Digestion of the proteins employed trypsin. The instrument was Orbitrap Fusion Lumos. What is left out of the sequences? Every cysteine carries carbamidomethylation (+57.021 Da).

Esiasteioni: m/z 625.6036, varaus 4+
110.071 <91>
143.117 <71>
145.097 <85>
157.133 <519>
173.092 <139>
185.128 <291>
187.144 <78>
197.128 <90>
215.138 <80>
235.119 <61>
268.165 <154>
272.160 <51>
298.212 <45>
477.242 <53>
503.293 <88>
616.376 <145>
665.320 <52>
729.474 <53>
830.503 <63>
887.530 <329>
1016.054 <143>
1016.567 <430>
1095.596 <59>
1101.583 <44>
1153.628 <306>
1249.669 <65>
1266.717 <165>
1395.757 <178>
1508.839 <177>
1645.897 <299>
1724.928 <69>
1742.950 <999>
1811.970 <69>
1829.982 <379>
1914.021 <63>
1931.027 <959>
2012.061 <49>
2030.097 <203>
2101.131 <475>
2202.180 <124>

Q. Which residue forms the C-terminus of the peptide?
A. Arginine, written R.

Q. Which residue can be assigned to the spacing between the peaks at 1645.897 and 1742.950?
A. Difference 97.053, in line with proline (P) (residue mass 97.053).

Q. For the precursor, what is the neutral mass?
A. Mass (neutral) 2498.385 Da, computed as (m/z − 1.00728) × 4.

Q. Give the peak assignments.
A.
* 110.071 = imm(H)
* 145.097 = int. TA-CO
* 157.133 = a2+
* 173.092 = int. TA
* 185.128 = b2+
* 187.144 = int. LT-CO
* 197.128 = int. LT-H2O
* 215.138 = int. LT
* 235.119 = int. PH
* 272.160 = int. TAV
* 298.212 = b3+
* 477.242 = int. PHIE
* 503.293 = y4+
* 616.376 = y5+
* 830.503 = y7+
* 887.530 = y8+
* 1016.567 = y9+
* 1153.628 = y10+
* 1266.717 = y11+
* 1395.757 = y12+
* 1508.839 = y13+
* 1645.897 = y14+
* 1724.928 = y15-H2O+
* 1742.950 = y15+
* 1811.970 = y16-H2O+
* 1829.982 = y16+
* 1931.027 = y17+
* 2030.097 = y18+
* 2101.131 = y19+
* 2202.180 = y20+

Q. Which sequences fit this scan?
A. ALLTAVTSPHIEIHEGTILQTVR
Estimated probability: 0.99

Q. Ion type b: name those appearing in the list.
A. b2 and b3.